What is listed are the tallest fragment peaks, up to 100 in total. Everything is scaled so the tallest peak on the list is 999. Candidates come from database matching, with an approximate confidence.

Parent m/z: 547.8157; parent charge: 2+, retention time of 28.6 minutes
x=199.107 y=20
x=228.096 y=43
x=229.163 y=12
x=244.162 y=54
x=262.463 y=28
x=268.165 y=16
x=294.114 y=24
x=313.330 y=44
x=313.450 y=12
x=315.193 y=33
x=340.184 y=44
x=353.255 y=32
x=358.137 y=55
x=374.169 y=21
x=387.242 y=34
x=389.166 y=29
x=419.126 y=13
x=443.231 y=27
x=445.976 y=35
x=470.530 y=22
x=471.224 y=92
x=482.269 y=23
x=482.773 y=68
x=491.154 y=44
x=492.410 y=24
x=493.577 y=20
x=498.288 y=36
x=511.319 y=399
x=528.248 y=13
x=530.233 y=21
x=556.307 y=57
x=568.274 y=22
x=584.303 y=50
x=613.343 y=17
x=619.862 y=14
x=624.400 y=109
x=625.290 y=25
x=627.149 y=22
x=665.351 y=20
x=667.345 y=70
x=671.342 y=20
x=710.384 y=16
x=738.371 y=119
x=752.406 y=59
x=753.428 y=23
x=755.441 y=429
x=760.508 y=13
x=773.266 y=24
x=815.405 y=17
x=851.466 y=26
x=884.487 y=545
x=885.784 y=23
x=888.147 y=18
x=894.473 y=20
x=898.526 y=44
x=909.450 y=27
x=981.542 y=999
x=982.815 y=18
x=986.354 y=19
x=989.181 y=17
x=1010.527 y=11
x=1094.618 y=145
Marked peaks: y2+ +PK = 244.162, y5+ +PVA = 511.319, y6+ +I = 624.400, y7+ +M = 755.441, y8+ +E = 884.487, y9+ +P = 981.542, b3+ +IPE = 340.184, b4+ +M = 471.224, b5+ +I = 584.303, b8+ +PVA = 851.466, y9-H2O++ = 482.269, a4+ = 443.231, precursor+ = 1094.618, int. PVA = 268.165, int. PEM = 358.137, int. EMI = 374.169, int. PEMIP = 568.274, int. PEMIPV = 667.345
Top hit: IPEMIPVAPK
Confidence: 99%
Mass error: -3.4 ppm
Matched intensity: 71%
Bonds covered: 6 of 9
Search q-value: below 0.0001
Source protein: O-methyltransferase C-terminal domain-containing protein (PDIGIT_LOCUS4774, A0A9W4UBK7)
Protein positions: 54-63
Order taken from the database: P6-A8, P9-K10

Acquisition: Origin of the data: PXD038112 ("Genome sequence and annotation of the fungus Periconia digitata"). The biological material was derived from Periconia digitata. The sample: strain: Y3 (CNCM I-4278); material: mycelium. The proteins had been digested by trypsin. Run on timsTOF Pro.